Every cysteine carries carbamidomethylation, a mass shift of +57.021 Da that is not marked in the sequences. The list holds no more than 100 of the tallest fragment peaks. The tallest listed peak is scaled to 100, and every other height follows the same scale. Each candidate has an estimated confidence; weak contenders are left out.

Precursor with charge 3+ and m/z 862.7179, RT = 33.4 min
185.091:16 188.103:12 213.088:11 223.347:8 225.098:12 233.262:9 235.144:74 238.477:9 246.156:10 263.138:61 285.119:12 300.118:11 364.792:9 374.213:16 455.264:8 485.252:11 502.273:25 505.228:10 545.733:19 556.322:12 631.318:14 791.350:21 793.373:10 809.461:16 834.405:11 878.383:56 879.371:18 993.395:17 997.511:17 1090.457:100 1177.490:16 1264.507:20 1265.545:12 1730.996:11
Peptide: YVVISHTAGSFCSSPDSCEQQAR (0.99)
Modifications: only the fixed ones
Calculated monoisotopic mass: 2585.1275 Da
Intensity explained: 76%
Bonds covered: 11 of 22
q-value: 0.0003
Protein match: Peptidoglycan recognition protein 1 (Pglyrp1, Q9JLN4)
Residues: 44-66
Precursor neutral mass: 2585.132 Da
Stretches of unproven order: Y1-V2, V3-C12, A22-R23
Assigned peaks: 185.091: int. SP, 213.088: int. PD, 225.098: int. SH, 235.144: a2, 246.156: y2, 263.138: b2, 300.118: int. SPD, 374.213: y3, 485.252: y4-NH3, 502.273: y4, 545.733: y9(2+), 631.318: y5, 791.350: y6, 878.383: y7, 993.395: y8, 997.511: b10-H2O, 1090.457: y9, 1177.490: y10, 1264.507: y11

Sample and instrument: The sample material stems from Rattus rattus. Recorded for this sample: material: limb bone; extract: acid-insoluble guanidine hydrochloride extract. Proteolytic enzyme: trypsin. Which instrument? Q Exactive HF.